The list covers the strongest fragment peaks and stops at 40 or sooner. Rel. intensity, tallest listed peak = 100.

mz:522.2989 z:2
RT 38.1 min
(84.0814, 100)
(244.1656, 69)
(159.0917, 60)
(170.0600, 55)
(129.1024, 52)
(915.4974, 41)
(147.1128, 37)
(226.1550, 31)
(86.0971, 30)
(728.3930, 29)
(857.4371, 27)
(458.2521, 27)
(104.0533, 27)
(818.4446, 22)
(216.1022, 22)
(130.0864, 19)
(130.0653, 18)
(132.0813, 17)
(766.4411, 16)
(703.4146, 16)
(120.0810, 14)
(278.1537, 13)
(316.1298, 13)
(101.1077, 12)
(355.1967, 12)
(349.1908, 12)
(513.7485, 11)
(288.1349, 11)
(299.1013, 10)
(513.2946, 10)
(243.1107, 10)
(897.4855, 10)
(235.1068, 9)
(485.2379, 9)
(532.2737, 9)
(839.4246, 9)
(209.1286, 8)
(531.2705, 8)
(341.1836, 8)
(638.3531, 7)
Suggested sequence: KPDGAILAMK, 0.99
Monoisotopic mass: 1042.5845 Da | Precursor error: -1.2 ppm | Cleavages seen: 6 of 9 | Neutral mass: 1042.583 Da | Stretches of unproven order: G4-L7
Fragment matches:
- 84.0814: imm(K-NH3)
- 129.1024: y1-H2O
- 915.4974: y9
- 147.1128: y1
- 226.1550: b2
- 86.0971: imm(L/I)
- 458.2521: y9++
- 104.0533: imm(M)
- 818.4446: y8
- 130.0864: y1-NH3
- 766.4411: b8
- 703.4146: y7
- 278.1537: y2
- 101.1077: a1
- 349.1908: y3
- 513.2946: prec-H2O++
- 897.4855: b9
- 209.1286: b2-NH3
- 341.1836: b3

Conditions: The sample is from Methylocystis hydrogenophila. Experimental condition: strain: SC2; material: cells. Digestion protease: trypsin. Which instrument? Q Exactive.